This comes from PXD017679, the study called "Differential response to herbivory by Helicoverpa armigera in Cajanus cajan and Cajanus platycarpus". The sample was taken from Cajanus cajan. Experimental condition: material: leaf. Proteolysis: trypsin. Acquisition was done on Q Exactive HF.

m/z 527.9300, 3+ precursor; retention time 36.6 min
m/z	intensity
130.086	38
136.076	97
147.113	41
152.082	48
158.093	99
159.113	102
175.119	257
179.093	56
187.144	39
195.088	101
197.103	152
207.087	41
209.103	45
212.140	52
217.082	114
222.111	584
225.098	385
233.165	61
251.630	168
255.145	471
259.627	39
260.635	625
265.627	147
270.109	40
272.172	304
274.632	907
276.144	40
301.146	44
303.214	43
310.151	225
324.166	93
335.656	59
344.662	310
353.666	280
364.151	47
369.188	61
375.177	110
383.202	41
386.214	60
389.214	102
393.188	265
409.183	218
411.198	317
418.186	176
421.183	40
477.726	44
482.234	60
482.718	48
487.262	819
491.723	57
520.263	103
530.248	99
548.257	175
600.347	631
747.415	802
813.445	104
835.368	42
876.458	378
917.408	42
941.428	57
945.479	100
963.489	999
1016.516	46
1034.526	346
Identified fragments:
y1 175.119
y2 272.172
y3 386.214
y4 487.262
y5 600.347
y6 747.415
y7 876.458
y8 963.489
y9 1034.526
b2 225.098
b3 324.166
b4 411.198
b5 548.257
b5^2 274.632
b6^2 310.151
b7^2 353.666
b8 835.368
b8^2 418.186
b9^2 491.723
y1-NH3 158.093
y2-NH3 255.145
y3-NH3 369.188
y8-H2O 945.479
y9-H2O 1016.516
b2-H2O 207.087
b4-H2O 393.188
b5-H2O 530.248
b5-H2O^2 265.627
b6-H2O^2 301.146
b7-H2O^2 344.662
b8-H2O^2 409.183
b9-H2O^2 482.718
a2 197.103
a4 383.202
a5 520.263
internal HA 209.103
internal SE 217.082
internal SEF 364.151
What it could be: {"HSVSHASEFITNPR": "99%"}
PTMs: none
Theoretical neutral mass: 1580.7696 Da
Explained intensity: 78%
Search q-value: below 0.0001
Source protein: Monoglyceride lipase (KK1_007386, A0A151U5Z3)
Residues: 26-39